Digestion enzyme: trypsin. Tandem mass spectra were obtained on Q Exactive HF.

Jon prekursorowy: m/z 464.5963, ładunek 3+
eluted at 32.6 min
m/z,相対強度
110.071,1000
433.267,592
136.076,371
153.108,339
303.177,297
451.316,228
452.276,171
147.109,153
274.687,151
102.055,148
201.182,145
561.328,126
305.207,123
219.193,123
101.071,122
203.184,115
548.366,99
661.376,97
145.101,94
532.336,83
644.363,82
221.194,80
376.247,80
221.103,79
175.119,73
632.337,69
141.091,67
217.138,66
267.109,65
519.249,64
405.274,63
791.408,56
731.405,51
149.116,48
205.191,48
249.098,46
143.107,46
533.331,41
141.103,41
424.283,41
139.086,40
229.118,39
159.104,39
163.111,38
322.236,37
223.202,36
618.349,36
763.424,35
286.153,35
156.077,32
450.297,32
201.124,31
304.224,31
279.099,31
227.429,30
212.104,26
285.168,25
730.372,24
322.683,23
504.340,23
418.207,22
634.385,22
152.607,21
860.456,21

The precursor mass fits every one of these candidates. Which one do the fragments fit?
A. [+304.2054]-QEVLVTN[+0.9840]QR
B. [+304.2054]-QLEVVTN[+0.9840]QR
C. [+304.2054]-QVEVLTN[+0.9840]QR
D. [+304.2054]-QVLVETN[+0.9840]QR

Chosen: C ([+304.2054]-QVEVLTN[+0.9840]QR).

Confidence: firm, 99%
Peak annotations:
m/z 433.267: b1
m/z 303.177: y2
m/z 102.055: immonium E
m/z 101.071: immonium Q
m/z 661.376: b3
m/z 532.336: b2
m/z 644.363: b3-NH3
m/z 175.119: y1
m/z 632.337: y5
m/z 519.249: y4
m/z 405.274: a1
m/z 731.405: y6
m/z 286.153: y2-NH3
m/z 285.168: y2-H2O
m/z 504.340: a2
m/z 418.207: y3
m/z 860.456: y7